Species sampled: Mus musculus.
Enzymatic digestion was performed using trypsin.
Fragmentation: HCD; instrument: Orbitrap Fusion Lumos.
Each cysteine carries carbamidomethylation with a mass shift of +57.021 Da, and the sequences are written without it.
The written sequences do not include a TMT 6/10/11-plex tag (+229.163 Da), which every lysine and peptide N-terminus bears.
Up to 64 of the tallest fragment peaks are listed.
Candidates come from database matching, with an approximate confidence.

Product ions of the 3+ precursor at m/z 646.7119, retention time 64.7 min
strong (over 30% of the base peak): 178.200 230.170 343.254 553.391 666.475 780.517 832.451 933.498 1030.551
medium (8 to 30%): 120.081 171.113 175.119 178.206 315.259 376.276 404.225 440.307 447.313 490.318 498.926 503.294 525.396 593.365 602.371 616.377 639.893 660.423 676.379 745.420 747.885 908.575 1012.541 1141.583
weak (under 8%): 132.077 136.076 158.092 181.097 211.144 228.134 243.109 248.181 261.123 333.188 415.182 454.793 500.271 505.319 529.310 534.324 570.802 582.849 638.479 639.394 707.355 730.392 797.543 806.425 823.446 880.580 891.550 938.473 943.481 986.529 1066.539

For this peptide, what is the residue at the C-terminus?
The residue is arginine (R).

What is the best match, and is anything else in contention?
LPILNQPTSEIVASAR
Match probability: 99%

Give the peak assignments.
{"y1-NH3": 158.09, "internal VA": 171.11, "y1": 175.12, "internal PI": 211.14, "internal LN": 228.13, "cleaved tag": 230.17, "internal NQ": 243.11, "a1": 315.26, "y3": 333.19, "b1": 343.25, "y4": 404.23, "internal PTSE": 415.18, "b2": 440.31, "y5": 503.29, "a3": 525.40, "b3": 553.39, "y11-H2O++": 570.80, "y6": 616.38, "a4": 638.48, "b4": 666.48, "y7": 745.42, "b5": 780.52, "y8": 832.45, "a6": 880.58, "b6-NH3": 891.55, "b6": 908.58, "y9": 933.50, "y10-H2O": 1012.54, "y10": 1030.55, "y11-NH3": 1141.58}

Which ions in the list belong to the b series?
b1, b2, b3, b4, b5 and b6.

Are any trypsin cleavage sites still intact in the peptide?
Missed cleavages: none.

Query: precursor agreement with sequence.
Calculated m/z: 646.7122; error: -0.5 ppm.